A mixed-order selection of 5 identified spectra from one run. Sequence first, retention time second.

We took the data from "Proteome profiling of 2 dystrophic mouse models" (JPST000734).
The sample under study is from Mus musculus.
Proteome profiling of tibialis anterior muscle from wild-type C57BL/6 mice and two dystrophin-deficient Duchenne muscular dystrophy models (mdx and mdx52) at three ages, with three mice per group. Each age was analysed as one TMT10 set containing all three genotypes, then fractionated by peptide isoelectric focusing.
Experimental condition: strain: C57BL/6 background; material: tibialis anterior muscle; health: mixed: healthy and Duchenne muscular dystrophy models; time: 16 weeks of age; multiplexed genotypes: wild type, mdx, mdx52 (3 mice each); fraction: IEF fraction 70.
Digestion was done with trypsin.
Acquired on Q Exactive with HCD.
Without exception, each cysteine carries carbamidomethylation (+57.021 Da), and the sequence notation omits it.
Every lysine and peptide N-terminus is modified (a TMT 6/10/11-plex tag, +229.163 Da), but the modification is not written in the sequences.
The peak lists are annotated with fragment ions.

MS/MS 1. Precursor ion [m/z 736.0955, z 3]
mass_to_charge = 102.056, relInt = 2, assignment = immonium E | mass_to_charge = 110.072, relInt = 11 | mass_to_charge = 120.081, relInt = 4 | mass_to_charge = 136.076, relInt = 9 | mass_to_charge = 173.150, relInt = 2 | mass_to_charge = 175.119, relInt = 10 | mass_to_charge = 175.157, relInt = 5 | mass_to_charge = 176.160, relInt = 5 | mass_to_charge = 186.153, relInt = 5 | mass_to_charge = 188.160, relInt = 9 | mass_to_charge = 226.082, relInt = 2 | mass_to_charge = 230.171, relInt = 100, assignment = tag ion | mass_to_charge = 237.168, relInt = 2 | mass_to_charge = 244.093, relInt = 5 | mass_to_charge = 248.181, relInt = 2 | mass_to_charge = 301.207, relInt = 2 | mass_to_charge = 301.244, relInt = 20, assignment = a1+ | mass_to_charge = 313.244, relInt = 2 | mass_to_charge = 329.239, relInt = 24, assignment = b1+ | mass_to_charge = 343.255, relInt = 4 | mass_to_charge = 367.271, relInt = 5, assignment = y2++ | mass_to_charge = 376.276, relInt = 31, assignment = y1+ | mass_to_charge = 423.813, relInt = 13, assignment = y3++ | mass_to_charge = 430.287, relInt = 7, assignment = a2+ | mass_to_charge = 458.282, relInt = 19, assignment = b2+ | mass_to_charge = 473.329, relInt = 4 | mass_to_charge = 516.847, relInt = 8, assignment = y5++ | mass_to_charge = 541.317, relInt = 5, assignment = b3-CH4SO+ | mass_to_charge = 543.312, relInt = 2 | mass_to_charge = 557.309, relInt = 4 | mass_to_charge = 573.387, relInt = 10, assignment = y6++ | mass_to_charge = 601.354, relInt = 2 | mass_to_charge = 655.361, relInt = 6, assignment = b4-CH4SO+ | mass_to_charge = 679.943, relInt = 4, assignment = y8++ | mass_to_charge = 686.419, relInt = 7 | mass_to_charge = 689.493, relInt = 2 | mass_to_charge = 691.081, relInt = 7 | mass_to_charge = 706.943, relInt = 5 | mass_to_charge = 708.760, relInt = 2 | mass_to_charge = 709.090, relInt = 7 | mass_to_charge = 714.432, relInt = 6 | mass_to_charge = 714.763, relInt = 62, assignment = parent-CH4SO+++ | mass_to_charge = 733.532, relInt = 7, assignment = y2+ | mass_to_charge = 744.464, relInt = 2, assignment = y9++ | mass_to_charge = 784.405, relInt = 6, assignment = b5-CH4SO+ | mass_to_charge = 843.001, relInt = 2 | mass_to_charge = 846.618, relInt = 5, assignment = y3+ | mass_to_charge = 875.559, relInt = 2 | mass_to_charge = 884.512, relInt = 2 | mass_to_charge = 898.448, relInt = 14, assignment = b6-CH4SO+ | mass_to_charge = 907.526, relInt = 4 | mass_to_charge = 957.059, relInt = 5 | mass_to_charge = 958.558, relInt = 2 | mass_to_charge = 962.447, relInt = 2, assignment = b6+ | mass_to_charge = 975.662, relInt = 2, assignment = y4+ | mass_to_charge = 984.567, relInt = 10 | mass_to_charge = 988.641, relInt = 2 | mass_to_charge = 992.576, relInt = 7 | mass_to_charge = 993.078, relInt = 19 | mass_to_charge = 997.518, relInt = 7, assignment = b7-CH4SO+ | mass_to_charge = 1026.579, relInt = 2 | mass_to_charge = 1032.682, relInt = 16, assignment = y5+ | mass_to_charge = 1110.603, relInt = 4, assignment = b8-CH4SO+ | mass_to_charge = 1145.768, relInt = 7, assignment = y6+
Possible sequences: {"VEM[Oxidation]NENVLGELKK": "99%"}
Retention time: 43.6 min

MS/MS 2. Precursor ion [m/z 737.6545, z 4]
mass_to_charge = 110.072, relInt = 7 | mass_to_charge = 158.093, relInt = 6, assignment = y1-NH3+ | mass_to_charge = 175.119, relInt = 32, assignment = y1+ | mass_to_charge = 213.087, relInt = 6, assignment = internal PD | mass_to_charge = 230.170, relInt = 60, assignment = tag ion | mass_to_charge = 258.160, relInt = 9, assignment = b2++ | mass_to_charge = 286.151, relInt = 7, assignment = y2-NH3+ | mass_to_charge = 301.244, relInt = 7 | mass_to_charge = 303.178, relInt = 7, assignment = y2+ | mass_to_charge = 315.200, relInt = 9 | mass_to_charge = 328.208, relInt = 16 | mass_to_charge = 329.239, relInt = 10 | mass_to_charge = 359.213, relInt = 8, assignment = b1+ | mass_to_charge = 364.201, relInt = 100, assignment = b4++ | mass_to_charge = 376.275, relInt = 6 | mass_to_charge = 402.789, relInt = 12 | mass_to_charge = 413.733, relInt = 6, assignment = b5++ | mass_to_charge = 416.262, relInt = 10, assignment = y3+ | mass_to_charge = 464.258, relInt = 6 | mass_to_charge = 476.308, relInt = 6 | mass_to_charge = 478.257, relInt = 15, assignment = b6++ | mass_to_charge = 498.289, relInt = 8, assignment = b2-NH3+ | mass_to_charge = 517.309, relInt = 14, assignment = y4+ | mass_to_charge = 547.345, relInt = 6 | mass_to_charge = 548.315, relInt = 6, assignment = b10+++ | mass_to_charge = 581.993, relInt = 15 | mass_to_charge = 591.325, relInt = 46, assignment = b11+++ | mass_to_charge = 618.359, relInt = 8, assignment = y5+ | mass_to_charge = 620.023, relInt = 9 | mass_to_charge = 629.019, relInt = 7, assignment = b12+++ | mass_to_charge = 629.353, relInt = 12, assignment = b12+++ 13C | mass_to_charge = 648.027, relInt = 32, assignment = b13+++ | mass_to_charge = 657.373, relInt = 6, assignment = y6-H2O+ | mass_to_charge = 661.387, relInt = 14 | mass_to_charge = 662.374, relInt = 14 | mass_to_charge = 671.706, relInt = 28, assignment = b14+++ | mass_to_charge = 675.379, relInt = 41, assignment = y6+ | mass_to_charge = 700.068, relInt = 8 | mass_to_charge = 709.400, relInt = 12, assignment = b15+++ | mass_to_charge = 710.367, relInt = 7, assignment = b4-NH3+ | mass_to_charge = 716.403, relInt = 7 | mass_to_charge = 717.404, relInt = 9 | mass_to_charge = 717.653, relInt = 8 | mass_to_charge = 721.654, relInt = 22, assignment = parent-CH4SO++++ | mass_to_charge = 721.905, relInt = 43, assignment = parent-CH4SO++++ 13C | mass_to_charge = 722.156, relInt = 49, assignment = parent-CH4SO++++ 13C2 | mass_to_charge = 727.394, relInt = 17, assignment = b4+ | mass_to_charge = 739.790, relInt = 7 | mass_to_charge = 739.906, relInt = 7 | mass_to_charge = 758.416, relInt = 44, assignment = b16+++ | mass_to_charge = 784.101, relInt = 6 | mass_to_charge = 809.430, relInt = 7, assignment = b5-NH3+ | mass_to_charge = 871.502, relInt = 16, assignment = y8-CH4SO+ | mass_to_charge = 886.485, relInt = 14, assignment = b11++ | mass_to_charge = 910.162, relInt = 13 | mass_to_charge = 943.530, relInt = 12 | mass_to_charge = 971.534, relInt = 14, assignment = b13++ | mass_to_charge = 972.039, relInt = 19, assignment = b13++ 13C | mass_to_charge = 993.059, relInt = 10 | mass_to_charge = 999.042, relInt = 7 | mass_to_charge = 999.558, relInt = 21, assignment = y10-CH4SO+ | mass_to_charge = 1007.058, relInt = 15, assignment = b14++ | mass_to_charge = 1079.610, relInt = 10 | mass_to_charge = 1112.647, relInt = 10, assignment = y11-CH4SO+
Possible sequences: {"ERPDVETQKTELGALM[Oxidation]GTTLQR": "99%"}
Retention time: 38.8 min

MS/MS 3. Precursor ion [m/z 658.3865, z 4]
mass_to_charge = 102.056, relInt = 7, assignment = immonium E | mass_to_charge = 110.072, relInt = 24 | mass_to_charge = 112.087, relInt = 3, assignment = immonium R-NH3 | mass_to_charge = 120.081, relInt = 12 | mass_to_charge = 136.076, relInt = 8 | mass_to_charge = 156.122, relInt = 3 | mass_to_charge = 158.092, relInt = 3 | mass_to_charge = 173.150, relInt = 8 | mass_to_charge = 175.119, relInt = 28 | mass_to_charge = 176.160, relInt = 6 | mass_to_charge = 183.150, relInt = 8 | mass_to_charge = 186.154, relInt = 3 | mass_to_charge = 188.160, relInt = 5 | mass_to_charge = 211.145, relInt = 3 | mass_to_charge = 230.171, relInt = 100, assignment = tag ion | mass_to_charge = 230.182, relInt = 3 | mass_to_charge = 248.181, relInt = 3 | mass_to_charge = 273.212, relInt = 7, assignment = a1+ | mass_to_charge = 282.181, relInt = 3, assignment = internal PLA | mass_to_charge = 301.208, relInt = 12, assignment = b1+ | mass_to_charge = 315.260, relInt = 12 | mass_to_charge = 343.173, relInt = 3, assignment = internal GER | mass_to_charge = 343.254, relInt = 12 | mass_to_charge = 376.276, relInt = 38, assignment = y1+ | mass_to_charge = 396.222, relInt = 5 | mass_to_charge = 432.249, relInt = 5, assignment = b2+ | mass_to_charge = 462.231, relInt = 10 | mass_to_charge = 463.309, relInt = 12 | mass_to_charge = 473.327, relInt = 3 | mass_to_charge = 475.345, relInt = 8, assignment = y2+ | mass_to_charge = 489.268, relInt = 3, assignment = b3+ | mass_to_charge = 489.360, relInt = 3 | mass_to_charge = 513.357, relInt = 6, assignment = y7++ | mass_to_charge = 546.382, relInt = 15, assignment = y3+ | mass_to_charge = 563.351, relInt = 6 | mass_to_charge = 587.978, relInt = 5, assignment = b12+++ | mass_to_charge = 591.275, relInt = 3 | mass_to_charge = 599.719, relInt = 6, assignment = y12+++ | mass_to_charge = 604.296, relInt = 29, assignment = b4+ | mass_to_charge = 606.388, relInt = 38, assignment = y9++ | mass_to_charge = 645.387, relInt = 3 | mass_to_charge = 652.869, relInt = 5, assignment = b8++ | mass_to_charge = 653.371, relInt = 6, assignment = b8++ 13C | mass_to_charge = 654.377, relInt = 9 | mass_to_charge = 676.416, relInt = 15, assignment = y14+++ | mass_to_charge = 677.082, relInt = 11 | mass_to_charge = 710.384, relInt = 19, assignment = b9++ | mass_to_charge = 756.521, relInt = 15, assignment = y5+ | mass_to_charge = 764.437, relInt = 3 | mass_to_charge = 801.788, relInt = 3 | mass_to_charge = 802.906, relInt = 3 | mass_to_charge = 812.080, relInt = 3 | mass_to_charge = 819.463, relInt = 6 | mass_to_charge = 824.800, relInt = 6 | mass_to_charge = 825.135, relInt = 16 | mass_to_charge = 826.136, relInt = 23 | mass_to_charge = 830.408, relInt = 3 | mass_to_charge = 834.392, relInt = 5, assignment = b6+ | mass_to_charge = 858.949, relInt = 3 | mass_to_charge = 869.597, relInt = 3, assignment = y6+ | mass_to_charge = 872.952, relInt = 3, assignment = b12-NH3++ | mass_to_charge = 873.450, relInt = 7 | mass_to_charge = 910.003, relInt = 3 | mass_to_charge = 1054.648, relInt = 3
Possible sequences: {"AMGDTEIKDGERLPLAVK": "99%"}
Retention time: 43.2 min

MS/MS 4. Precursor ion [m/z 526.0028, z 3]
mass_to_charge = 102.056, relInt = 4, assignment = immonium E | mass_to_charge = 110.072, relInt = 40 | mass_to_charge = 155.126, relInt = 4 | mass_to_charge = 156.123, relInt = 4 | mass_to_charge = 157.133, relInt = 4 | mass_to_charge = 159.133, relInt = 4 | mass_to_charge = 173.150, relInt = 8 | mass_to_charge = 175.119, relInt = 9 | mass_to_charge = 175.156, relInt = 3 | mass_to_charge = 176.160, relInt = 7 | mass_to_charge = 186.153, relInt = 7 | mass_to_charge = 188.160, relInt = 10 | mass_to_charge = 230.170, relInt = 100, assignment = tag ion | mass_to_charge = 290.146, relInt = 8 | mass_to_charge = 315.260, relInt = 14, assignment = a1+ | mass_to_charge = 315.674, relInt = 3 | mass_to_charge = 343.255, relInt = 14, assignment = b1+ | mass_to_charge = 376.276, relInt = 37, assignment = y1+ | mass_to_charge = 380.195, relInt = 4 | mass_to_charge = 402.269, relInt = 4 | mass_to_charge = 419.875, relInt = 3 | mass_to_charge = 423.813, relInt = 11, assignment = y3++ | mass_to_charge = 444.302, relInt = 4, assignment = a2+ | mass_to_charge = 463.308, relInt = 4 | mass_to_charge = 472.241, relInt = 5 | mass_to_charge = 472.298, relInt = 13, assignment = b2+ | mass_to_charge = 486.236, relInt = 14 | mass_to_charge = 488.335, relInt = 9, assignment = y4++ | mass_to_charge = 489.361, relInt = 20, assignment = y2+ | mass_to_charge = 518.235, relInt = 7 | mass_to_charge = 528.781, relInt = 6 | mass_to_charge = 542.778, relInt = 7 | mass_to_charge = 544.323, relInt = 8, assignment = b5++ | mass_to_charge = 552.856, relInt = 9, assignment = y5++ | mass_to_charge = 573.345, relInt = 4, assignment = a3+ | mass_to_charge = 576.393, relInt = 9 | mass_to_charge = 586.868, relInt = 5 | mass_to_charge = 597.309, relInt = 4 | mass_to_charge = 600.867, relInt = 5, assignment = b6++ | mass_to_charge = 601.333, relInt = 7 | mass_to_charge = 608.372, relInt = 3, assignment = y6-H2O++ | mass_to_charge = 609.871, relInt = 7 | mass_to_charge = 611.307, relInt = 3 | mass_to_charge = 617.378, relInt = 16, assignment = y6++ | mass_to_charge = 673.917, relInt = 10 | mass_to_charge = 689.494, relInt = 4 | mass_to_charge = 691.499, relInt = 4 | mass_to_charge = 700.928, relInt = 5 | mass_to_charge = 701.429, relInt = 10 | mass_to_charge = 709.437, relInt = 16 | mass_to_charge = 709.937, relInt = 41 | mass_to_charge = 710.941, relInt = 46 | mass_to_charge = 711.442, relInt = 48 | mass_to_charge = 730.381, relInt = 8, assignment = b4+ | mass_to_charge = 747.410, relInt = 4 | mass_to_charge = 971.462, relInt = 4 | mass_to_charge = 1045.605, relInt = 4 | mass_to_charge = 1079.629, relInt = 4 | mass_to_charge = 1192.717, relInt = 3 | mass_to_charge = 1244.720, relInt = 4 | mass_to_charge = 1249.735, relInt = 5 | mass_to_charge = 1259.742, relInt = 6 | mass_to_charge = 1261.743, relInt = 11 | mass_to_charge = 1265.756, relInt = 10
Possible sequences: {"IEEEKLK": "98%"}
Retention time: 30.9 min

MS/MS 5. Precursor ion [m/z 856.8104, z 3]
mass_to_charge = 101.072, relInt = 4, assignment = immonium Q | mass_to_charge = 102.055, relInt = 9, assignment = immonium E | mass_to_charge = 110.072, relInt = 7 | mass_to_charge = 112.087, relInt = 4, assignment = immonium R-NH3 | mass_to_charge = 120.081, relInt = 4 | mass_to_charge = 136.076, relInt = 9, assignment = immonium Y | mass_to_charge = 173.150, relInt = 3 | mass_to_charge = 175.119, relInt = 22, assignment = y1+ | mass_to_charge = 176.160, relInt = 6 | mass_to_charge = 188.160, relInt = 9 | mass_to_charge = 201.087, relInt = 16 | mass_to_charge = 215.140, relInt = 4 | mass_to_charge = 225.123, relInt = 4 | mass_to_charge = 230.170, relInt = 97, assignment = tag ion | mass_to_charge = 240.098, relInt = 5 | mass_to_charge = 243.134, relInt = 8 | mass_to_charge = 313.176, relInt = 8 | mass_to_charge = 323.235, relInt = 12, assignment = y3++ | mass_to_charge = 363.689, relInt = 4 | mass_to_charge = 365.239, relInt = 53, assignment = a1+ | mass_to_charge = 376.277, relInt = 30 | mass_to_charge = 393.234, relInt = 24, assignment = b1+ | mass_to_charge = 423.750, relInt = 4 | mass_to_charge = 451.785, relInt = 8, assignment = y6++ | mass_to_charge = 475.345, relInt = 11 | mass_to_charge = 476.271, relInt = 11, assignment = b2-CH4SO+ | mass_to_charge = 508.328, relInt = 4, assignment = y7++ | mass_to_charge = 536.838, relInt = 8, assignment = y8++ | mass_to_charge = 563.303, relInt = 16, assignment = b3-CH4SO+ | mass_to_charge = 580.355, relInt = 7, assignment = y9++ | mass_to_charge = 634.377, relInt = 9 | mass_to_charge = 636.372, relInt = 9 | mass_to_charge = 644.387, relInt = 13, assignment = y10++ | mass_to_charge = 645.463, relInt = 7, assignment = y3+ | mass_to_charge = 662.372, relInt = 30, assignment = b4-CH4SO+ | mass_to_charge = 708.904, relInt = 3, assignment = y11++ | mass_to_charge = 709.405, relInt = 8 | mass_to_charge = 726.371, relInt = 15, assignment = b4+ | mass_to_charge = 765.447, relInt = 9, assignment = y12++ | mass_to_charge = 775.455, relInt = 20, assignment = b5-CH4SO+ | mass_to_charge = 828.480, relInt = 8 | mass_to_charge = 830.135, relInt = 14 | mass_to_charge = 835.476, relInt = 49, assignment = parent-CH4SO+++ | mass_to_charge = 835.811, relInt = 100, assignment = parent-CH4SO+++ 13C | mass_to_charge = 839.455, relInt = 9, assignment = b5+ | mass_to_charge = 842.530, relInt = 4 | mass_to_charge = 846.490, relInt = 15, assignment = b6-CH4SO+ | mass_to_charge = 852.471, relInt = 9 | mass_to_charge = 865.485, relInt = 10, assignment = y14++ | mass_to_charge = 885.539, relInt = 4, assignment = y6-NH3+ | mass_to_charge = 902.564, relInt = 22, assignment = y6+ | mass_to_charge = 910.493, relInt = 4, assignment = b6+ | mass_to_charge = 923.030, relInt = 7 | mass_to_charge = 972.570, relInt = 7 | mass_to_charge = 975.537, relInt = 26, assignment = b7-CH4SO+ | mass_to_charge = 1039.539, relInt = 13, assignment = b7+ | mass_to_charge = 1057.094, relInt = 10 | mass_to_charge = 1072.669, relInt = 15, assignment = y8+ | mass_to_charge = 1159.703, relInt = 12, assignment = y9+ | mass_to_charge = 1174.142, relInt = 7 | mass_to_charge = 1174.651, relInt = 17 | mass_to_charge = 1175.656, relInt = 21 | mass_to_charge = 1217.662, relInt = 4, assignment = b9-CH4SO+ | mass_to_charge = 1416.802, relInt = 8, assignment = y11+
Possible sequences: {"YM[Oxidation]SVIAELEQSGLGAELKR": "99%"}
Retention time: 56.0 min